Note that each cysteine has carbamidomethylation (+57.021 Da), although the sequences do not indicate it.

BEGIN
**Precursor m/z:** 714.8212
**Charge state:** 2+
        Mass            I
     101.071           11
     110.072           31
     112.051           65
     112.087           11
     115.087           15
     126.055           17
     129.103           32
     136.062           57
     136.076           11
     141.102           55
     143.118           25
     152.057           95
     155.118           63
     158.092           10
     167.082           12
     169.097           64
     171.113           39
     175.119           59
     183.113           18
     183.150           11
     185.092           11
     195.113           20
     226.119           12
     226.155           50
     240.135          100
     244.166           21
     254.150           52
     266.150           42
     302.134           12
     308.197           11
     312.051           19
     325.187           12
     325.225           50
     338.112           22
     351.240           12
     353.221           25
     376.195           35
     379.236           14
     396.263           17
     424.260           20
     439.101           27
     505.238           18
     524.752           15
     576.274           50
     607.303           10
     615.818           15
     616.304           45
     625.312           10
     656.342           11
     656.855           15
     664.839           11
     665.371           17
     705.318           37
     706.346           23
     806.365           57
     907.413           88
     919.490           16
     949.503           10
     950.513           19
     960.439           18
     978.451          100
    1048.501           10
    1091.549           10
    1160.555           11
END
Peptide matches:
1. VAS[+79.9663]IATTEAESNR | 0.99
Modifications: phosphorylation on S3
Matched intensity: 41%
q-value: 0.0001
Observed mass: 1427.628 Da
Peak annotations: [(240.135, "b3-H3PO4"), (978.451, "y9"), (907.413, "y8"), (175.119, "y1"), (806.365, "y7"), (576.274, "y5"), (616.304, "y12-H3PO4++"), (171.113, "b2"), (705.318, "y6"), (376.195, "y3"), (143.118, "a2"), (353.221, "b4-H3PO4"), (338.112, "b3"), (424.260, "b5-H3PO4"), (505.238, "y4"), (960.439, "y9-H2O"), (302.134, "internal TEA"), (112.087, "imm(R-NH3)"), (1160.555, "y11-H3PO4"), (158.092, "y1-NH3")]

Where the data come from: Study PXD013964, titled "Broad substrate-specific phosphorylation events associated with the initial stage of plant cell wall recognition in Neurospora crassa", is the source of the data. Source organism: Neurospora crassa. The protease used was trypsin. Acquisition instrument: Q Exactive.